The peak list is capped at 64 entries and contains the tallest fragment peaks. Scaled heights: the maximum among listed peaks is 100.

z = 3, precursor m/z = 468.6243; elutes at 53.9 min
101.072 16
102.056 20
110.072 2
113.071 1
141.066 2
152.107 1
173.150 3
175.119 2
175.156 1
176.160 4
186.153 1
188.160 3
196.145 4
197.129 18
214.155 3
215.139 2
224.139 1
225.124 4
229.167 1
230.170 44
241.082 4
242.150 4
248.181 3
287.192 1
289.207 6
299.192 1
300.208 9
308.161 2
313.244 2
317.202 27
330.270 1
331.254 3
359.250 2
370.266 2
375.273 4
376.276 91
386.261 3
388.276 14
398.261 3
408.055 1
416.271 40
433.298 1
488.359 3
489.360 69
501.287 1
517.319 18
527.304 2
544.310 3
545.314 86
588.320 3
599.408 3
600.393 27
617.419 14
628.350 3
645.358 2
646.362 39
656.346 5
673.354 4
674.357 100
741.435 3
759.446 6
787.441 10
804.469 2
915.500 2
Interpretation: (+229.16)-SVEELQLK(+229.16) (0.99)
Modifications: a TMT 6/10/11-plex tag on the N-terminus and a TMT 6/10/11-plex tag on K8
Elemental formula: C57[13C]8H112N12[15N]2O19
Error: +5.2 ppm
Explained intensity: 85%
Bond coverage: 7 of 7
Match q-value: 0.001
Source protein: CAP-Gly domain-containing linker protein 1 (Clip1, Q922J3)
Residues whose order the peaks leave open: none
Fragment annotation: y1 = 376.276; y2 = 489.360; y3 = 617.419; b1 = 317.202; b2 = 416.271; b3 = 545.314; b4 = 674.357; b5 = 787.441; b6 = 915.500; y1-NH3 = 359.250; y3-H2O = 599.408; y3-NH3 = 600.393; b2-H2O = 398.261; b3-H2O = 527.304; b4-H2O = 656.346; a1 = 289.207; a2 = 388.276; a3 = 517.319; a4 = 646.362; a5 = 759.446; int(LQ-CO) = 214.155; int(LQ) = 242.150; immonium Q = 101.072; immonium E = 102.056; tag ion = 230.170

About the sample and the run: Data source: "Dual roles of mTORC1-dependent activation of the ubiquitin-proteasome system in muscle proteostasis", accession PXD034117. The analysed material came from Mus musculus. Conditions of this sample: material: skeletal muscle. For digestion, trypsin was used. What were the spectra measured on? Q Exactive HF.